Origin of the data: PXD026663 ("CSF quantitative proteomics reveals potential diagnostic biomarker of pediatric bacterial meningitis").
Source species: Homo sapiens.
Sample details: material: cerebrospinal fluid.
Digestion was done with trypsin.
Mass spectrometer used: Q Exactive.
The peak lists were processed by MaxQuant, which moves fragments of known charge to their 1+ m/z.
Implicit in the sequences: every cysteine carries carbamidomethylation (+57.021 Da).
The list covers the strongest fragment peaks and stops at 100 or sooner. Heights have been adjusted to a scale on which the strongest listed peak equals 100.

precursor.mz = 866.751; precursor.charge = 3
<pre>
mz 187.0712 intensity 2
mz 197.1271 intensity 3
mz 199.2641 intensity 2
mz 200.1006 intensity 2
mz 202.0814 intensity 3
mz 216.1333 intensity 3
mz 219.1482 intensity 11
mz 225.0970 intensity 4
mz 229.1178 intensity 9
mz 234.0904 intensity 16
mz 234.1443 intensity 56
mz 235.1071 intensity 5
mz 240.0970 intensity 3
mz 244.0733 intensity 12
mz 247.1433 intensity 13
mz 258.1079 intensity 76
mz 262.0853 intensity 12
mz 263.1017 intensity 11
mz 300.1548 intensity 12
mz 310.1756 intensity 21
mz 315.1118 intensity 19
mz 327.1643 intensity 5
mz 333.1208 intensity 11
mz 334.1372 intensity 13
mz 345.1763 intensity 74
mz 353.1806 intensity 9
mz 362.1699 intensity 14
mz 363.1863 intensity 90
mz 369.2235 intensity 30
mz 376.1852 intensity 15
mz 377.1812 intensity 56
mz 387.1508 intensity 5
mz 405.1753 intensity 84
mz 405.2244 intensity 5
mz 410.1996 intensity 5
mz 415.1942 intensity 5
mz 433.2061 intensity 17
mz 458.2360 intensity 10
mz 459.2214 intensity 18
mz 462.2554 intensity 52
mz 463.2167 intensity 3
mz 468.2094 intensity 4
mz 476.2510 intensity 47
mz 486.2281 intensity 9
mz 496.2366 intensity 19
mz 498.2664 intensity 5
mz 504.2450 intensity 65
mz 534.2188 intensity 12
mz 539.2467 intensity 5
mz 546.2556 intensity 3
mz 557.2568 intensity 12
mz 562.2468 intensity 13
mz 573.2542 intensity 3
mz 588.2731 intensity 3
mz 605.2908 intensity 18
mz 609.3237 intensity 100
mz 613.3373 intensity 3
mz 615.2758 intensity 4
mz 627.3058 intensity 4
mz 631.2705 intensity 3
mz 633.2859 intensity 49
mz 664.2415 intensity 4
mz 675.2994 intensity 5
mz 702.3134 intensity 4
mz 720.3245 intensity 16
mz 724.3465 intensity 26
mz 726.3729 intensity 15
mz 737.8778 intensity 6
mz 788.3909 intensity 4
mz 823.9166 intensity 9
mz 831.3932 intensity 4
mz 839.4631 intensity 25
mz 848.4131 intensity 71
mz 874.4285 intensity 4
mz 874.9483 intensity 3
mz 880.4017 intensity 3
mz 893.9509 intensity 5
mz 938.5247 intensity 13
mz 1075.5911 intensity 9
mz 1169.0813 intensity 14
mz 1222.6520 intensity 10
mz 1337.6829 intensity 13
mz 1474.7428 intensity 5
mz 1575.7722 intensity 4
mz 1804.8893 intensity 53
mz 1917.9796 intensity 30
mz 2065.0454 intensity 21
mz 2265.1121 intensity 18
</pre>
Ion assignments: y3+ +PPR at 369.2235; y4+ +E at 498.2664; y5+ +E at 627.3058; y6+ +V at 726.3729; y7+ +I at 839.4631; y8+ +V at 938.5247; y9+ +H at 1075.5911; y10+ +F at 1222.6520; y11+ +D at 1337.6829; y12+ +H at 1474.7428; y12++ at 737.8778; y13+ +T at 1575.7722; y13++ at 788.3909; y14++ +A at 823.9166; y15++ +T at 874.4285; y16+ +G at 1804.8893; y17+ +L at 1917.9796; y18+ +F at 2065.0454; y21++ +ASN at 1169.0813; b2+ +CT at 262.0853; b3+ +A at 333.1208; b16++ at 880.4017; y16-H2O++ at 893.9509; b2-H2O+ at 244.0733; b3-H2O+ at 315.1118; b6-NH3+ at 664.2415; a2+ at 234.0904
Leading candidate: CTASNFLGTATHDFHVIVEEPPR [0.99]
Modifications: only the fixed ones
Backbone bonds with an ion: 18 of 22
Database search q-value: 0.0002
Protein match: Neural cell adhesion molecule L1-like protein (CHL1, O00533)
Residues: 310-332
Protein's organism: Homo sapiens